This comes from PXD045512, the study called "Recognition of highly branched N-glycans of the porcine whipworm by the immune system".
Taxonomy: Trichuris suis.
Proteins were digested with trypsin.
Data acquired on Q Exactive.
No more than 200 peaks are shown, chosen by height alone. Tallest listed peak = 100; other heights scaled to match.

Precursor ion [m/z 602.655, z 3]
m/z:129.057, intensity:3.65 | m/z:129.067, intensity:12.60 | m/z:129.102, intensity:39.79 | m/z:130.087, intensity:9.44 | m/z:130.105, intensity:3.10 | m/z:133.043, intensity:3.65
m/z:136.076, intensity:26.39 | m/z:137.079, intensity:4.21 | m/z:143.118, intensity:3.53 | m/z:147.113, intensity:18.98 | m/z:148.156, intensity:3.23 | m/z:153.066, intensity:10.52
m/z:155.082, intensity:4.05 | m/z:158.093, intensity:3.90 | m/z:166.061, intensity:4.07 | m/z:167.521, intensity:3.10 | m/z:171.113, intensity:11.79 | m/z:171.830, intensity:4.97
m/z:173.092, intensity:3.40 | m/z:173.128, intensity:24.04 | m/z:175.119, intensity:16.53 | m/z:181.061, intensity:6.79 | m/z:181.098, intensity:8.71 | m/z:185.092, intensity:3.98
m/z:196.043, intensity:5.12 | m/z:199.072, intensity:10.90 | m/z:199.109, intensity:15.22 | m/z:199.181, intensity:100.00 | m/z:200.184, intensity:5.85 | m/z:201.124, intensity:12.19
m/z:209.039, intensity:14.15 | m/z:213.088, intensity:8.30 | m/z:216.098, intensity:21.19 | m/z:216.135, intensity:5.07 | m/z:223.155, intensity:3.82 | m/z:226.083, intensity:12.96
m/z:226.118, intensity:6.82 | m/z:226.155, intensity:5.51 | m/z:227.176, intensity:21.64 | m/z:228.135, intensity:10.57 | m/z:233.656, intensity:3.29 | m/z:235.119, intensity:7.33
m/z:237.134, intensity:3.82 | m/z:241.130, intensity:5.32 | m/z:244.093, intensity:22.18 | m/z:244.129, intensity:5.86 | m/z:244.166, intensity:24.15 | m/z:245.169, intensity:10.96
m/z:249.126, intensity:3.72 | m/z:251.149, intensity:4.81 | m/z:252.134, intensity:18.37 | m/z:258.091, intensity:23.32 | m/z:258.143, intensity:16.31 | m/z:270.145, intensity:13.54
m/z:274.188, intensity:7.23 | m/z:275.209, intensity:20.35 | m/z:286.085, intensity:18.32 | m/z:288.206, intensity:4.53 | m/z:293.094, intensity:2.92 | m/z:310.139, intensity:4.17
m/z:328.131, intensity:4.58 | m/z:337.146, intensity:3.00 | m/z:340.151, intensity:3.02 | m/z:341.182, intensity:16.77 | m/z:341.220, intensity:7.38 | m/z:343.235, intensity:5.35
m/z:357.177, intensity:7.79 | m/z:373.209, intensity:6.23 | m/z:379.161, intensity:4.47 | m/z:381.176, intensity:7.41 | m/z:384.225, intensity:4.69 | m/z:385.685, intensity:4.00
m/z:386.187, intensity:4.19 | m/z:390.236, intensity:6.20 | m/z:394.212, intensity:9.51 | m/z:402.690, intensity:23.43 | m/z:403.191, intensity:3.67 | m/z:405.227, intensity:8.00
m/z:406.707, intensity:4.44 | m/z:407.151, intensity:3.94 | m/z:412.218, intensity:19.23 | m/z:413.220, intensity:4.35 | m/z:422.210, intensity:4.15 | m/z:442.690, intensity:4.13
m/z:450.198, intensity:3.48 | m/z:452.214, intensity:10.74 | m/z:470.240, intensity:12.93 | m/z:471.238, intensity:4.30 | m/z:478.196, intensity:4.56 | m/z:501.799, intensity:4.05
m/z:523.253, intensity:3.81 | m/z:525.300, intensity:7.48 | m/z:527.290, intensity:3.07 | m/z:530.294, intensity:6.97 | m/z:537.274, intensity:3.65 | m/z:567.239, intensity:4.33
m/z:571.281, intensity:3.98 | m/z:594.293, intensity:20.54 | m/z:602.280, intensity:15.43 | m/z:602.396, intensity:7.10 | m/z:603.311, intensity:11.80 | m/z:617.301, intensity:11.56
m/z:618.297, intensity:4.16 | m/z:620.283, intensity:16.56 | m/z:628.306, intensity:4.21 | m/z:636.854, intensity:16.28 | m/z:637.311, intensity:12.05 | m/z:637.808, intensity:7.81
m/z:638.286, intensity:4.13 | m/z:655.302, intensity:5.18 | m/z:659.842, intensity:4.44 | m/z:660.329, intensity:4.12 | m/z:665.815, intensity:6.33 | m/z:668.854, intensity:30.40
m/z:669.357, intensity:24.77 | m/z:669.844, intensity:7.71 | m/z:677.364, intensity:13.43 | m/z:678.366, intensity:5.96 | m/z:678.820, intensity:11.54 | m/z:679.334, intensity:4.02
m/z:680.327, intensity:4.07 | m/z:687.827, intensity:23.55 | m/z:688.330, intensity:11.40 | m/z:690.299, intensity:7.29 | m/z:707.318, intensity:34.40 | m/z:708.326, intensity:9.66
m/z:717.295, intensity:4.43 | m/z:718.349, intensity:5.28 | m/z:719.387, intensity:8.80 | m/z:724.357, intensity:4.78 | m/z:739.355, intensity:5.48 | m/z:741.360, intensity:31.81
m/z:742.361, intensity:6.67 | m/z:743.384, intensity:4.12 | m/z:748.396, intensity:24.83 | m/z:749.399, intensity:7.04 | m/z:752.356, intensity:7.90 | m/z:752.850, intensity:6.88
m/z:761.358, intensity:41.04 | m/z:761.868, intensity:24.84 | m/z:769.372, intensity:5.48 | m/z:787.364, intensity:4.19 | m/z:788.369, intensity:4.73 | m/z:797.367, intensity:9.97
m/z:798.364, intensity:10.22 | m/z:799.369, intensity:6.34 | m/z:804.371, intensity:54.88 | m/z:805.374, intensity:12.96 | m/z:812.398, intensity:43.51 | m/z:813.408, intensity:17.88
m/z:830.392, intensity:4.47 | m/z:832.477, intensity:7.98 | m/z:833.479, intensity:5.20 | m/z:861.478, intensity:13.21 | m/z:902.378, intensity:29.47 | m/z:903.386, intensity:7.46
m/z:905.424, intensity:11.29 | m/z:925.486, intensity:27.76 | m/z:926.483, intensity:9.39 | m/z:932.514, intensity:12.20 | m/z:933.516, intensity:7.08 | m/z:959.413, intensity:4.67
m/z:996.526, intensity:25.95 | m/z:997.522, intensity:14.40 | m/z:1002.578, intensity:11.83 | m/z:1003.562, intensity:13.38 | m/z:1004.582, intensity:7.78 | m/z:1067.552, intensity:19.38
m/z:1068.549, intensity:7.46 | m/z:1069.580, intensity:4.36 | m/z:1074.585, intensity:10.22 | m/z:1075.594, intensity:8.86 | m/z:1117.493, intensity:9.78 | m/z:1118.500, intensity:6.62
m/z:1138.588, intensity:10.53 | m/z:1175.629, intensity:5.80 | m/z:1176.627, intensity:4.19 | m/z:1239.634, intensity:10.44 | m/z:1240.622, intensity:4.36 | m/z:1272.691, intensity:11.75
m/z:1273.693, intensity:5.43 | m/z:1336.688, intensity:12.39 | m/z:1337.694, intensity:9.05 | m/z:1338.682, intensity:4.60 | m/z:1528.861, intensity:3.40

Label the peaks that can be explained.
129.102 -> y(1)-H2O, 130.087 -> y(1)-NH3, 130.105 -> y(1)-H2O iso1, 147.113 -> y(1), 199.181 -> a(2), 200.184 -> a(2) iso1, 226.118 -> internal TAA-H2O, 227.176 -> b(2), 244.129 -> internal TAA, 252.134 -> internal PTA-H2O, 270.145 -> internal PTA, 275.209 -> y(2), 341.182 -> internal PTAA, 341.220 -> b(3), 357.177 -> internal INE, 373.209 -> y(3)-NH3, 390.236 -> y(3), 406.707 -> y(7)(2+), 412.218 -> internal PTAAA, 413.220 -> internal PTAAA iso1, 525.300 -> internal PTAAAI, 530.294 -> y(5)-CH4SO, 537.274 -> y(4), 594.293 -> y(5), 636.854 -> y(13)-CH4SO(2+), 659.842 -> y(13)-H2O(2+), 660.329 -> y(13)-NH3(2+), 668.854 -> y(13)(2+), 669.357 -> y(13)(2+) iso1, 677.364 -> y(6)-CH4SO, 678.366 -> y(6)-CH4SO iso1, 724.357 -> y(14)-H2O(2+), 741.360 -> y(6), 742.361 -> y(6) iso1, 748.396 -> y(7)-CH4SO, 749.399 -> y(7)-CH4SO iso1, 812.398 -> y(7), 813.408 -> y(7) iso1, 925.486 -> y(8), 926.483 -> y(8) iso1, 996.526 -> y(9), 997.522 -> y(9) iso1, 1003.562 -> y(10)-CH4SO, 1067.552 -> y(10), 1068.549 -> y(10) iso1, 1138.588 -> y(11), 1239.634 -> y(12), 1272.691 -> y(13)-CH4SO, 1273.693 -> y(13)-CH4SO iso1, 1336.688 -> y(13), 1337.694 -> y(13) iso1

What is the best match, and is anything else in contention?
IINEPTAAAIAFGM(ox)DKK
Est. probability: 0.99

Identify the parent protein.
Uncharacterized protein (M514_09088, A0A085N5I2), residues 681 to 697; it is shared, with other genes numbering 1.

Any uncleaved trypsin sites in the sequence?
Yes; the enzyme missed 1, after K16.